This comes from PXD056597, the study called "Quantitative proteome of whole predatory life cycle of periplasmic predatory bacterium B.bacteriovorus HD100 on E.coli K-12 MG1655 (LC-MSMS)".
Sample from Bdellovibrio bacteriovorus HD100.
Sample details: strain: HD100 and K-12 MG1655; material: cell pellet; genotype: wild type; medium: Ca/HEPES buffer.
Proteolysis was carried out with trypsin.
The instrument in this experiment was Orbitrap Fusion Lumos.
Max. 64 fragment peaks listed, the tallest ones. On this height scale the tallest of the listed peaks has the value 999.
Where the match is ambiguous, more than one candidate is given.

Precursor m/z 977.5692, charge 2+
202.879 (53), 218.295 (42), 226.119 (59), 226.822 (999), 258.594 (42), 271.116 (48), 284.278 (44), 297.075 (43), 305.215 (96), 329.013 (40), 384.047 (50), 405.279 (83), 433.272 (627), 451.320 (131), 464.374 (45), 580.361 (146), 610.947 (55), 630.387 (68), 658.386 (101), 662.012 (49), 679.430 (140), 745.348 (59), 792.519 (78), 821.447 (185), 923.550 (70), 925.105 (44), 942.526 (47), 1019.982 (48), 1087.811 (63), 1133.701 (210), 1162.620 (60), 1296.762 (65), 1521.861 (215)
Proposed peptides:
1. (tmtpro)-QPQYPIMLVEK(tmtpro) 99%
Mass error: -0.8 ppm | Bond coverage: 8 of 10
Peak assignments: {"433.272": "b1", "1521.861": "y10", "1133.701": "y7", "821.447": "b4", "580.361": "y2", "679.430": "y3", "451.320": "y1", "658.386": "b3", "305.215": "tag ion", "405.279": "a1", "792.519": "y4", "923.550": "y5", "630.387": "a3", "1296.762": "y8", "1162.620": "b7", "226.119": "int. PQ"}